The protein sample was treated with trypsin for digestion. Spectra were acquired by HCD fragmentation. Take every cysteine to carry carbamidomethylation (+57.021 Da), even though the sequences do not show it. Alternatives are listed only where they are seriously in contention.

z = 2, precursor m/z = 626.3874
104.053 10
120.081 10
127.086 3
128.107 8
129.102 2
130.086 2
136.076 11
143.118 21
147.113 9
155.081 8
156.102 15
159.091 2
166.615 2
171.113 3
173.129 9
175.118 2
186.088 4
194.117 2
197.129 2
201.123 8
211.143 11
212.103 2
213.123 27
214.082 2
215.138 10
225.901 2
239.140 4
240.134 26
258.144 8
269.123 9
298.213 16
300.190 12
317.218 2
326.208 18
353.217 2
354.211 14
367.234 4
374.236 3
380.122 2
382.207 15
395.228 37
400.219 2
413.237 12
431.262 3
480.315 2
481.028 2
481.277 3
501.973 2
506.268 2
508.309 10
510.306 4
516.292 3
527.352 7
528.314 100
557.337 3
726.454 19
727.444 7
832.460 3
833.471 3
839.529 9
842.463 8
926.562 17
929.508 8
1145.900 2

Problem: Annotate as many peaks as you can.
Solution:
127.086,internal PG-CO
128.107,a1
129.102,y1-H2O
130.086,y1-NH3
143.118,internal GL-CO
147.113,y1
155.081,internal PG
156.102,b1
171.113,internal GL
173.129,internal LS-CO
197.129,internal VP
201.123,internal LS
212.103,internal PGG
213.123,b2
240.134,internal GLS-H2O
258.144,internal GLS
269.123,internal PGGG
298.213,a3
300.190,y3-NH3
317.218,y3
326.208,b3
353.217,internal VVPG
374.236,y4
382.207,internal PGGGI
395.228,b4-H2O
413.237,b4
431.262,y5
508.309,b5-H2O
528.314,y6
726.454,y8
839.529,y9
926.562,y10

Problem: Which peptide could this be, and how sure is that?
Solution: (ac)-LGLSLVVPGGGIK - 99%

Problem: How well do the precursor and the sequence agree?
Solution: The error is +0.3 ppm, given a calculated m/z of 626.3872.

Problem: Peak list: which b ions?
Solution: b1, b2, b3 and b4.

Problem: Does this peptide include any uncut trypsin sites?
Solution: None present.